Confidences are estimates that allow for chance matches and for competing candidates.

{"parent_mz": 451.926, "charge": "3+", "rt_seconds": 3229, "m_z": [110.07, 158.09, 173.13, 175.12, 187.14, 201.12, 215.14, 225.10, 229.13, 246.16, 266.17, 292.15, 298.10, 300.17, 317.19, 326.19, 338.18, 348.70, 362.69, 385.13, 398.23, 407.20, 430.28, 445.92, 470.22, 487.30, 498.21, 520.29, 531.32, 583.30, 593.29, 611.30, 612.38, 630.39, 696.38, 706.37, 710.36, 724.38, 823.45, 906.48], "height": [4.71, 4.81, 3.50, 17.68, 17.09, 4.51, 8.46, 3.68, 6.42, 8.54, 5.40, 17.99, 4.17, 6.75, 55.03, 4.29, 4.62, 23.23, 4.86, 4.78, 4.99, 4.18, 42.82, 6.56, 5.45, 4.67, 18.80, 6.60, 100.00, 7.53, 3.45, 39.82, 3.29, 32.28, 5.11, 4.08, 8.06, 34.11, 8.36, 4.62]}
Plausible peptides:
* LSHC[Carbamidomethyl]LLVTLAAR | 0.99
PTMs: carbamidomethylation on C4 | Explained intensity: 87% | Backbone bonds with an ion: 10 of 11 | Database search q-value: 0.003 | Organism: Homo sapiens | Stretches of unproven order: L1-S2
Ions assigned: imm(H) 110.07; y1-NH3 158.09; a2 173.13; y1 175.12; internal TL-CO 187.14; b2 201.12; internal TL 215.14; internal SH 225.10; y2-NH3 229.13; y2 246.16; y5 2+ 266.17; internal HC[Carbamidomethyl] 298.10; y3-NH3 300.17; y3 317.19; b3 338.18; b6 2+ 362.69; internal SHC[Carbamidomethyl] 385.13; y4 430.28; precursor-H2O 3+ 445.92; a4 470.22; b4 498.21; y5 531.32; a5 583.30; b5-H2O 593.29; b5 611.30; y6-H2O 612.38; y6 630.39; a6 696.38; b6-H2O 706.37; b6 724.38; b7 823.45; b8-H2O 906.48

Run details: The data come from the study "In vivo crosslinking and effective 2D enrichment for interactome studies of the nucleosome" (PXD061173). Source species: Homo sapiens. Sample details: strain: K562; material: whole cells; treatment: in vivo crosslinking with DSBSO; dose: 2 mM DSBSO; extract: DBCO bead affinity enrichment of crosslinked peptides, size exclusion fractionation; fraction: SEC fraction 10. The peptides come from proteins digested with trypsin. Measured on Orbitrap Eclipse (HCD).